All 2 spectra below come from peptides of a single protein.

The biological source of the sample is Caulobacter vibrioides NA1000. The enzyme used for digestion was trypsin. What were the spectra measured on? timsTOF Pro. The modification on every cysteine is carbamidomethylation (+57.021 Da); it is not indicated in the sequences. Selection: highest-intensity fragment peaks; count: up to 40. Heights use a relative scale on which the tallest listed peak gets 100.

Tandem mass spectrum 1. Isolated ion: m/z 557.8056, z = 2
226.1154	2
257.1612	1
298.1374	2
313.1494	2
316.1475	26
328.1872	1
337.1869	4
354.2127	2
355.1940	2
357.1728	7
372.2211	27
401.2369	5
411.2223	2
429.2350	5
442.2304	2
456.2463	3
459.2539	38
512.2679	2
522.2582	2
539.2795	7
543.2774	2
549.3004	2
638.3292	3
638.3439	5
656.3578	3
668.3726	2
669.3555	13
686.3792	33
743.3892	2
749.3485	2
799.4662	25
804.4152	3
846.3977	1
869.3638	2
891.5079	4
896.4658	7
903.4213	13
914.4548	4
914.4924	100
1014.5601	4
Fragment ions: y3+ at 372.2211, y4+ at 459.2539, y6+ at 686.3792, y7+ at 799.4662, y8+ at 914.4924, b3+ at 316.1475, b4+ at 429.2350, b6+ at 656.3578, b7+ at 743.3892, y2-H2O+ at 257.1612, y3-H2O+ at 354.2127, y3-NH3+ at 355.1940, y4-NH3+ at 442.2304, y6-H2O+ at 668.3726, y6-NH3+ at 669.3555, y8-H2O+ at 896.4658, b3-H2O+ at 298.1374, b4-H2O+ at 411.2223, b5-H2O+ at 539.2795, b6-H2O+ at 638.3439, a4+ at 401.2369, prec-NH3++ at 549.3004, internal-PQ at 226.1154, internal-SPQ at 313.1494, internal-VDL at 328.1872, internal-DLQ at 357.1728, internal-VDLQ at 456.2463
Matches:
#1 TVDLQVSPQK - 99%

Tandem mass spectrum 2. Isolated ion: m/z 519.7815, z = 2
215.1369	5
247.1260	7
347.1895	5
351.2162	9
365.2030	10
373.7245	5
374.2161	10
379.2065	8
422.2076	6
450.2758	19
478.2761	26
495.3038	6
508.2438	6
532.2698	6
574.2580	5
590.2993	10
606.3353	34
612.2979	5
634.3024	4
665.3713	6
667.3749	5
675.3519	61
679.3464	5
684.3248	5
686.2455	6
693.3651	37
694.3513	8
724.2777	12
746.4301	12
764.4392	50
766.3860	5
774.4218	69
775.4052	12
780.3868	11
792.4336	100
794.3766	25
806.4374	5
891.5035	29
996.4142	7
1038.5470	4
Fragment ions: y2+ at 247.1260, b4+ at 379.2065, b5+ at 478.2761, b6+ at 606.3353, b7+ at 693.3651, b7++ at 347.1895, b8+ at 792.4336, b9+ at 891.5035, y7-NH3+ at 780.3868, b7-H2O+ at 675.3519, b8-H2O+ at 774.4218, b8-NH3+ at 775.4052, a7+ at 665.3713, a8+ at 764.4392
Matches:
#1 ALGHVQSVVE - 99%

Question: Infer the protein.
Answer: Beta sliding clamp (dnaN, B8GXP6).

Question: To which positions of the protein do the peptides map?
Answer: ALGHVQSVVE (13-22), TVDLQVSPQK (219-228).

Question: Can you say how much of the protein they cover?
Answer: They cover 20 of 372 residues (5%).